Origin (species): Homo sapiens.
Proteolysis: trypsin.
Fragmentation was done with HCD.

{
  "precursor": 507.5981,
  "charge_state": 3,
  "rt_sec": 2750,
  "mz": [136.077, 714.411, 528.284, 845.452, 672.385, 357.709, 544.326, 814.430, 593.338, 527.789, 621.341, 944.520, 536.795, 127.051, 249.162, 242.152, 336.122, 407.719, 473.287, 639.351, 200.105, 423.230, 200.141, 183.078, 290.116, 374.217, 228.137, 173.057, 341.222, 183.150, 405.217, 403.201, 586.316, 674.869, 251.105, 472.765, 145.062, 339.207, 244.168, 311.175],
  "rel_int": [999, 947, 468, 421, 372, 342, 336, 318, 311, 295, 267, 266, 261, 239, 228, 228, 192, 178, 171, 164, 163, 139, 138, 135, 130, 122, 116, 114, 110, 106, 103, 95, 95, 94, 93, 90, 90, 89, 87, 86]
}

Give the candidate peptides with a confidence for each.
* GDYLQVMPQRWK	99%

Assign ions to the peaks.
136.077 [imm. Y]; 145.062 [a2]; 173.057 [b2]; 200.141 [QV-CO internal]; 228.137 [QV internal]; 242.152 [LQ internal]; 336.122 [b3]; 341.222 [LQV internal]; 357.709 [y5^2]; 405.217 [YLQ internal]; 423.230 [y6^2]; 472.765 [y7^2]; 528.284 [y8-NH3^2]; 536.795 [y8^2]; 593.338 [y9^2]; 674.869 [y10^2]; 714.411 [y5]; 845.452 [y6]; 944.520 [y7]

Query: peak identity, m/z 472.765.
m/z 472.765 = y7^2; the last 7 residues (VMPQRWK), charge 2+.

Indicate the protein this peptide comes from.
Galactoside alpha-(1,2)-fucosyltransferase 1 (FUT1, P19526), residues 222 to 233.

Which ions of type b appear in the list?
b2 and b3.